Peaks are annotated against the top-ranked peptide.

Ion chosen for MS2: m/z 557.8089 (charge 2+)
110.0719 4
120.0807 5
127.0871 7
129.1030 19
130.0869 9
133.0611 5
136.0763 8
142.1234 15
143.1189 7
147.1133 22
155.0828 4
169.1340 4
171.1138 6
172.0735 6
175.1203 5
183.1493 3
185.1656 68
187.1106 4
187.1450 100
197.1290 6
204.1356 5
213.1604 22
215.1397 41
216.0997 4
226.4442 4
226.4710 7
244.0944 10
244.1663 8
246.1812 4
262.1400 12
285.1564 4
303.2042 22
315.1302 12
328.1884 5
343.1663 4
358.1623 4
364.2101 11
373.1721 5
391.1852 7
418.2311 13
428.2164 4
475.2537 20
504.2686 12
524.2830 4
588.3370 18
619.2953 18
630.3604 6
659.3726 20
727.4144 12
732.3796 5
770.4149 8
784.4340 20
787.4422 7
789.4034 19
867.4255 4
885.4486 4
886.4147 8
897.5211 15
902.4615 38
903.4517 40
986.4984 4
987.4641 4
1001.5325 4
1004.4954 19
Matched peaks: y1 +K 147.1133, y2 +V 246.1812, y3 +G 303.2042, y4 +N[+0.9840] 418.2311, y5 +G 475.2537, y6 +L 588.3370, y7 +A 659.3726, y9 +DQ 902.4615, y10 +V 1001.5325, b2 +LV 213.1604, b3 +D 328.1884, y1-H2O 129.1030, y1-NH3 130.0869, y8-NH3 770.4149, a2 185.1656, internal-DQA 315.1302, internal-DQAL 428.2164
Top hit: LVDQALGN[+0.9840]GVK - confident, 99%
Molecular formula: C48H83N13O17
Calculated monoisotopic mass: 1113.6030 Da
Share of listed intensity explained: 38%
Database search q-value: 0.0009
Neutral mass: 1113.603 Da
Order not shown by the fragments: none

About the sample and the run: Proteolysis was carried out with trypsin. Peptide fragmentation: HCD.